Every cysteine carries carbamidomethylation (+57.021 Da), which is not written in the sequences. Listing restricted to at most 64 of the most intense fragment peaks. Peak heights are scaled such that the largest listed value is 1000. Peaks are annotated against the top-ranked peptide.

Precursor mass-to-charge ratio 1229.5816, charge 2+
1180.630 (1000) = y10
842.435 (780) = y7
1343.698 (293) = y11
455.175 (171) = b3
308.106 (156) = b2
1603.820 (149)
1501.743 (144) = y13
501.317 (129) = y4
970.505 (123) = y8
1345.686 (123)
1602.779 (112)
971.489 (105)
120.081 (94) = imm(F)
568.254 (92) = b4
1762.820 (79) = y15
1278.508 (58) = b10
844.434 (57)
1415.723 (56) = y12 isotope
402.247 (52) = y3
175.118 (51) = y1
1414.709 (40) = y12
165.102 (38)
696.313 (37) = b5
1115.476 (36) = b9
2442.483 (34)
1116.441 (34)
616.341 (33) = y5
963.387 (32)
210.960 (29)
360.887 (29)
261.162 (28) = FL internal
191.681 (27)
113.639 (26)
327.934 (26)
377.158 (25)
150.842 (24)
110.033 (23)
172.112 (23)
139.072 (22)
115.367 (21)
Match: FCFLQCTSAYPLQPEDVNLR (prob. 99%)
Modifications: only the fixed ones; Elemental formula: C109H164N28O33S2; Mass error: +1.2 ppm; Explained intensity: 78%; Cleavages seen: 14 of 19; Source protein: N-acetylneuraminate-9-phosphate synthase (NANS, Q9NR45); Residues: 179-198; Stretches of unproven order: F1-C2, C6-T7, P11-L12, P14-E15, N18-L19

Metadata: Taxonomy: Homo sapiens. Conditions of this sample: material: prostate tissue (FFPE); method: Super-SILAC spike-in, Q Exactive; extract: whole cell protein extract, FASP, SAX fractionated. The fragments were produced by HCD.